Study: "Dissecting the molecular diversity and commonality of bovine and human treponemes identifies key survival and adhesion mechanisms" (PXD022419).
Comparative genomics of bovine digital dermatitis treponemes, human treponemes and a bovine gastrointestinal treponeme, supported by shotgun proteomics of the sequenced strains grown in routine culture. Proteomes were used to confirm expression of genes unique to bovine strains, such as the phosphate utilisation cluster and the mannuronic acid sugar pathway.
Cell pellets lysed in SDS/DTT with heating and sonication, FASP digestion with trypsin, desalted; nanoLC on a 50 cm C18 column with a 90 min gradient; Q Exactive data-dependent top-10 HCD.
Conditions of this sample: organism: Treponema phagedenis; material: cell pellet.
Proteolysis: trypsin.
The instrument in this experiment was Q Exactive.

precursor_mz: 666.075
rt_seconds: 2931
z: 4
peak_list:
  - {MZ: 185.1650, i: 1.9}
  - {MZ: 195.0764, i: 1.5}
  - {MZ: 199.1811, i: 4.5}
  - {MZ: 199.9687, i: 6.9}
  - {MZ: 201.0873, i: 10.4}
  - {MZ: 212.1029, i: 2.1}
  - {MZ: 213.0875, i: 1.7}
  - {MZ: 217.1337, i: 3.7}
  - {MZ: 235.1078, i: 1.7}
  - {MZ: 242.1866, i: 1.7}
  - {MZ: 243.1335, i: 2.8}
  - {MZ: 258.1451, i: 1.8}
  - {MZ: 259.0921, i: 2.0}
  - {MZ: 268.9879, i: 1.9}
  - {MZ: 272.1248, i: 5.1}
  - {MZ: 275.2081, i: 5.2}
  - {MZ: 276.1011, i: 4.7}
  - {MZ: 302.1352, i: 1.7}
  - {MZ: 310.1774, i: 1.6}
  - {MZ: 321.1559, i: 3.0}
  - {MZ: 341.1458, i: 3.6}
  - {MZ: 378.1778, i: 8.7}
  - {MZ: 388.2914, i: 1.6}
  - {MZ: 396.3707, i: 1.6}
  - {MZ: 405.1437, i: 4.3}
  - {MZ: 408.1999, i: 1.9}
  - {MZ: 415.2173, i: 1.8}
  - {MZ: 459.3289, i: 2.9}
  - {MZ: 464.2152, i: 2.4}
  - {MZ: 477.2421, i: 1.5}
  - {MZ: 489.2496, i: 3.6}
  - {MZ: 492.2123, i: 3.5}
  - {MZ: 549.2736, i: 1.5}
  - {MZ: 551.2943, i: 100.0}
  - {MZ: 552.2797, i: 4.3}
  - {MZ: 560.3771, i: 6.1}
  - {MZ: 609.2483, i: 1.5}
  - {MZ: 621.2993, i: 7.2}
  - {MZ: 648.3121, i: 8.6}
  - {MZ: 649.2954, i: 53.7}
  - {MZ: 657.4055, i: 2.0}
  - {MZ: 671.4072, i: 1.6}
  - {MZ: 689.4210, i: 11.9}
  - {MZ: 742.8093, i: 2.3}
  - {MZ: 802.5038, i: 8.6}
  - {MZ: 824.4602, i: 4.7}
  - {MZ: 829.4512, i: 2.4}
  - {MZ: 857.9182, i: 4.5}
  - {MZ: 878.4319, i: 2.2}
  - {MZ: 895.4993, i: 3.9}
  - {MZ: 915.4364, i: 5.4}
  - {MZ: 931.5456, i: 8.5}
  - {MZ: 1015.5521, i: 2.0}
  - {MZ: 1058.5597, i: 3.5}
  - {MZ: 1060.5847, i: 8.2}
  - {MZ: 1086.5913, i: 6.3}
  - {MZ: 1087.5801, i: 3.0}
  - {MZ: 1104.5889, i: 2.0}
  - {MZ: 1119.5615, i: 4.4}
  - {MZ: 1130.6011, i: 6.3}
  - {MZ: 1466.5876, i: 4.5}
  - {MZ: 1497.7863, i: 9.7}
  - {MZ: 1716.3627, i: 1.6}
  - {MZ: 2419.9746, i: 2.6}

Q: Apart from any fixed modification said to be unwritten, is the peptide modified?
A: Yes, this peptide has oxidation on M1.

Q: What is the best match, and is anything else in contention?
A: M[+15.9949]QEFEEGVHNPTSVEELETAIKK (confidence 0.99)

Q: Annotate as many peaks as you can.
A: 275.2081: y2, 388.2914: y3, 459.3289: y4, 560.3771: y5, 689.4210: y6, 802.5038: y7, 931.5456: y8, 1060.5847: y9, 276.1011: b2, 405.1437: b3, 609.2483: b10++, 671.4072: y6-H2O, 212.1029: b2-CH4SO, 341.1458: b3-CH4SO, 742.8093: b13-H2O++

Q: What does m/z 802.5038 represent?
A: The peak at m/z 802.5038 is assigned to y7, which represents the last 7 residues (LETAIKK), charge 1+.

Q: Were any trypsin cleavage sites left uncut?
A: Cleavage did not occur after K22; the total is 1.

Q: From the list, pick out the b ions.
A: b2, b3 and b10.

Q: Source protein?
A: Tetratricopeptide repeat protein (FUT82_06530, A0A0B7GV15, Treponema phagedenis), residues 30 to 52.